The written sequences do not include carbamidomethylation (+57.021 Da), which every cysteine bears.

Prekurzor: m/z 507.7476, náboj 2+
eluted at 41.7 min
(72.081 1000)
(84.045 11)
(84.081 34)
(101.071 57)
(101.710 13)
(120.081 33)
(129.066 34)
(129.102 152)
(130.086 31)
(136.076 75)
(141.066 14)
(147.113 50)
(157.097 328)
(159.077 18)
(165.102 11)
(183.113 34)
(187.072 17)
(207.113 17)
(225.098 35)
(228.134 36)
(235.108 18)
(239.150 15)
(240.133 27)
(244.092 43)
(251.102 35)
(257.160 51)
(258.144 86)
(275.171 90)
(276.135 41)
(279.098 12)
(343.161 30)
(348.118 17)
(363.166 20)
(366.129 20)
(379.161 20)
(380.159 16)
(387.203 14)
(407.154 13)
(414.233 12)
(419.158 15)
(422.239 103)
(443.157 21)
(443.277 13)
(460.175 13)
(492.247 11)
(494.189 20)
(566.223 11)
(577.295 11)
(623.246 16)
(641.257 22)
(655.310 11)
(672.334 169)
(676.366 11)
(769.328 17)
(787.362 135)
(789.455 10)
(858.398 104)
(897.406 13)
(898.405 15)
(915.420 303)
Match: VGADYSFQK (very strong, 99%)
Elemental formula: C46H67N11O15
Monoisotopic mass: 1013.4818 Da
From protein: Uncharacterized protein (PBR_0173, D8DZW6)
Location: 295-303
Precursor neutral mass: 1013.481 Da
Residues the ladder does not order: Y5-S6
Assignments: {"72.081": "V immonium", "84.045": "Q-NH3 immonium", "84.081": "K-NH3 immonium", "101.071": "Q immonium", "120.081": "F immonium", "129.066": "internal GA", "129.102": "a2", "130.086": "y1-NH3", "136.076": "Y immonium", "147.113": "y1", "157.097": "b2", "159.077": "internal AD-CO", "187.072": "internal AD", "207.113": "internal SF-CO", "228.134": "b3", "235.108": "internal SF", "244.092": "internal GAD", "251.102": "internal YS", "257.160": "y2-H2O", "258.144": "y2-NH3", "275.171": "y2", "276.135": "internal FQ", "279.098": "internal DY", "343.161": "b4", "348.118": "internal DYS-H2O", "363.166": "internal SFQ", "366.129": "internal DYS", "407.154": "internal GADY", "422.239": "y3", "492.247": "y4-NH3", "655.310": "y5-NH3", "672.334": "y5", "787.362": "y6", "858.398": "y7", "897.406": "y8-H2O", "915.420": "y8"}

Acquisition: The sample was prepared from Segatella baroniae B14. Protease used: trypsin. Spectra from Q Exactive HF, fragmentation method HCD.